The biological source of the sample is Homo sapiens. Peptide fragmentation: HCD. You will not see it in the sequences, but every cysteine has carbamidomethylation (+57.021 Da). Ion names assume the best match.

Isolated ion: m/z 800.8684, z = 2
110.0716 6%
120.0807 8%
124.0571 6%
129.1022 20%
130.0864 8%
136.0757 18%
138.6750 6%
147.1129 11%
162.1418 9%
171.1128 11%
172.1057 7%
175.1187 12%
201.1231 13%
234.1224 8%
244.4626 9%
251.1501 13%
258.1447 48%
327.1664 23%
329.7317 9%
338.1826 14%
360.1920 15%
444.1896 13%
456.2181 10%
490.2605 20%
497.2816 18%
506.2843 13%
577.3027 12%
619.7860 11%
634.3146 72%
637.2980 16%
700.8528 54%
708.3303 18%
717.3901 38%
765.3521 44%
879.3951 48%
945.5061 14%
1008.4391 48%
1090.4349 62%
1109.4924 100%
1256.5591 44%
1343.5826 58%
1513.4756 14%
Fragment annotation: 147.1129 -> y1 | 490.2605 -> y4 | 577.3027 -> y5 | 634.3146 -> y6 | 765.3521 -> y7 | 879.3951 -> y8 | 1008.4391 -> y9 | 1109.4924 -> y10 | 1256.5591 -> y11 | 1343.5826 -> y12 | 258.1447 -> b3 | 129.1022 -> y1-H2O | 130.0864 -> y1-NH3 | 619.7860 -> y11-H2O 2+ | 327.1664 -> b4-H2O | 171.1128 -> internal GI | 201.1231 -> internal IS | 120.0807 -> imm F
Top hit: SGISFTENMGSSQQK (99%)
Elemental formula: C65H105N19O26S
Error: +1.5 ppm
Explained intensity: 60%
Bond coverage: 10 of 14
Precursor neutral mass: 1599.722 Da
Order not shown by the fragments: S1-I3, S12-Q14